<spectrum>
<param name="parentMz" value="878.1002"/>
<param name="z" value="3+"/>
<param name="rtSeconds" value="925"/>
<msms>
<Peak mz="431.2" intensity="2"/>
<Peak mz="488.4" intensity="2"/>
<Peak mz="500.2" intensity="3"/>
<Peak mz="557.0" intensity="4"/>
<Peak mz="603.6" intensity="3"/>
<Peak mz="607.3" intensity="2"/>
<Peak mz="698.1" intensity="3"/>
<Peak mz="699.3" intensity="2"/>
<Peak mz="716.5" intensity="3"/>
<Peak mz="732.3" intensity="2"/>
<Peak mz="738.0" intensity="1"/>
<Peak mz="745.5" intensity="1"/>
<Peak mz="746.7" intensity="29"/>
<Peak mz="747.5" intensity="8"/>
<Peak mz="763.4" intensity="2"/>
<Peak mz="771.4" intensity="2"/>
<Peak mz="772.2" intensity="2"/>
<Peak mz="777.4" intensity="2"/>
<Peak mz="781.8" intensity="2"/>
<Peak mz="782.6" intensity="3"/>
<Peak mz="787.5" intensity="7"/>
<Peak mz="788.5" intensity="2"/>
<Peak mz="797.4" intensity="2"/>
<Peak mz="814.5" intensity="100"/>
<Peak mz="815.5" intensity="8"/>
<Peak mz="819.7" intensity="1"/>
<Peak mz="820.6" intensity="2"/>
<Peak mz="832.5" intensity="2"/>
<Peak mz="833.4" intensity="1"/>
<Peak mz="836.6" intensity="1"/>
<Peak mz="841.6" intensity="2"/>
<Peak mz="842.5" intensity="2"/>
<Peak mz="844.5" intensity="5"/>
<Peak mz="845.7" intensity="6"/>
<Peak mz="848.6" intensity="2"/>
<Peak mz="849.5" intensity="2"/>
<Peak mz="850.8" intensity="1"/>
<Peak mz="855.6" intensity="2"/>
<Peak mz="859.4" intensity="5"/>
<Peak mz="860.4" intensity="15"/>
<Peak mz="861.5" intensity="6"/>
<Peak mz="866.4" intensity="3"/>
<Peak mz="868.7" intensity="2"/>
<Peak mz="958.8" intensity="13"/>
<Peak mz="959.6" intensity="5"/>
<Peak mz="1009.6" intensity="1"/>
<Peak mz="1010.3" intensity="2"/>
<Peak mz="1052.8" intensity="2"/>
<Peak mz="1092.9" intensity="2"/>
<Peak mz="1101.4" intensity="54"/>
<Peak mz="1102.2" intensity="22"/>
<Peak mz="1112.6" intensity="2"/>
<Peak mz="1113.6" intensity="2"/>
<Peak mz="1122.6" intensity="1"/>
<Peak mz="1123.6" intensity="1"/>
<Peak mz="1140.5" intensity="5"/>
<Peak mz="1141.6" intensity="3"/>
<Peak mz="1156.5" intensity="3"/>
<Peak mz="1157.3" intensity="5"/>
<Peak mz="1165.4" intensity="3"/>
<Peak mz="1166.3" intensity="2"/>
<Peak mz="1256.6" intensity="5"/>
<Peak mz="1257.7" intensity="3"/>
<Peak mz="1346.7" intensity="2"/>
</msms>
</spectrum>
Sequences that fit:
1. SSQQPSTPQQAPPGQPQQGTFVAHK selected as M+1 (low, 45%)
2. SSQQPSTPQQAPPGQ(deam)PQQGTFVAHK (very low, 15%)
3. SSQQPSTPQ(deam)QAPPGQPQQGTFVAHK (very low, 5%)
4. SSQQPSTPQQAPPGQPQ(deam)QGTFVAHK (very low, 5%)
Fragment assignments (best match): 431.2 (b4) | 557.0 (y10++) | 716.5 (b7) | 746.7 (y14++) | 781.8 (y15++) | 958.8 (y18++) | 1052.8 (y20++) | 1101.4 (y21++) | 1140.5 (b11) | 1141.6 (b11 M+1)

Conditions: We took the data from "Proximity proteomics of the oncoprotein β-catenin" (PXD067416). Sample from Homo sapiens. The study maps proteins near β-catenin (CTNNB1) in 293T cells by proximity biotinylation. BioID-tagged β-catenin was compared with a BioID-only control after 18 h of biotin labelling. N- and C-terminal TurboID fusions were compared with a TurboID-only control after 0.5 h and 3 h of labelling. Sample conditions: strain: HEK293T; material: cells, streptavidin pull-down of biotinylated proteins; genotype: BioID-CTNNB1 fusion, transient; treatment: biotin; dose: 50 µM biotin; time: 18 h biotin labelling; medium: DMEM with 10% fetal bovine serum. For digestion, trypsin was used. The instrument in this experiment was LTQ Orbitrap Velos; ions were fragmented by CID. Low-resolution MS/MS; allow 0.5 m/z on fragment masses.